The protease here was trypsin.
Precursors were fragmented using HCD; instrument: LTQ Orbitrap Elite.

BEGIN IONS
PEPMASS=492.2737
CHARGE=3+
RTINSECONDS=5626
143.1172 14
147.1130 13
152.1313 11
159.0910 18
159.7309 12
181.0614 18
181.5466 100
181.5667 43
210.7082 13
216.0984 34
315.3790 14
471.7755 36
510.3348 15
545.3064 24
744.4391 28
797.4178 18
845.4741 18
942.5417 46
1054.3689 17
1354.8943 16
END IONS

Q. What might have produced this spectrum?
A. SQGIFPTSFIHLK, 0.99

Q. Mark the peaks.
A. y8 at 942.5417 | y8^2 at 471.7755 | b2 at 216.0984 | y6 at 744.4391 | y9^2 at 545.3064 | y7 at 845.4741 | y4 at 510.3348 | y1 at 147.1130

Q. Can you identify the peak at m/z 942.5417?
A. m/z 942.5417, ion y8, the last 8 residues (PTSFIHLK), charge 1+.

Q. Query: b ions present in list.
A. b2.

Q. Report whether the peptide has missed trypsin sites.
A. None present.